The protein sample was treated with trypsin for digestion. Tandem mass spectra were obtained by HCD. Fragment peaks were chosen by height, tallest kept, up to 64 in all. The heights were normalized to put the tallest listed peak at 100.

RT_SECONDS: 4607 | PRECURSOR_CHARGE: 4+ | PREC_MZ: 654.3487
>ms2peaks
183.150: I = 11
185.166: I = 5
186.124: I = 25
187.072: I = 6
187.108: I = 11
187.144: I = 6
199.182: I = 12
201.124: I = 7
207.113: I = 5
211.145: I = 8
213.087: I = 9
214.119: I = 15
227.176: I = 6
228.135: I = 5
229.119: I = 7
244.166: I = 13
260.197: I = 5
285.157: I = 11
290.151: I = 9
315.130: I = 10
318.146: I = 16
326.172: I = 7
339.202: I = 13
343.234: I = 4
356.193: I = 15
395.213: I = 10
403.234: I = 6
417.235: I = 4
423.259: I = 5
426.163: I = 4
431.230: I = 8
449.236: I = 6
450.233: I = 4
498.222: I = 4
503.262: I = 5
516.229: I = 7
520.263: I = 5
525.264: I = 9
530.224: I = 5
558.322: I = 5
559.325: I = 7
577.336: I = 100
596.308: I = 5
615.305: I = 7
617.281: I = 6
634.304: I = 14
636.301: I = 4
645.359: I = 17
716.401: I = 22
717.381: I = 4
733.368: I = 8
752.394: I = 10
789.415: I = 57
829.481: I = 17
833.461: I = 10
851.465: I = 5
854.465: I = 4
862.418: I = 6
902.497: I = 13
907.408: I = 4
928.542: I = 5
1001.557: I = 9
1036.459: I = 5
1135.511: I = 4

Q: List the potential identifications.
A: {"NVAAFMVEPIQGEAGVVLPDPGYLK": 0.99}

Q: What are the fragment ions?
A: 260.197 y2; 423.259 y3; 577.336 y5; 789.415 y7; 395.213 y7++; 902.497 y8; 1001.557 y9; 214.119 b2; 285.157 b3; 356.193 b4; 503.262 b5; 634.304 b6; 733.368 b7; 862.418 b8; 617.281 b6-NH3; 186.124 a2; 183.150 int(PI-CO); 187.072 int(GE); 201.124 int(VE-CO); 211.145 int(PI); 213.087 int(PD); 228.135 int(AGV); 229.119 int(VE); 290.151 int(AAF); 315.130 int(QGE); 318.146 int(PGY); 326.172 int(VEP); 339.202 int(PIQ); 431.230 int(PGYL); 525.264 int(PIQGE); 530.224 int(PDPGY); 596.308 int(PIQGEA)
Probable co-eluting peptide: SAVEEVYEEVLASTNPVK (3+, m/z 655.34): 343.234 y3; 516.229 b5; 558.322 y5; 645.359 y6; 829.481 y8; 907.408 b8; 928.542 y9; 1135.511 b10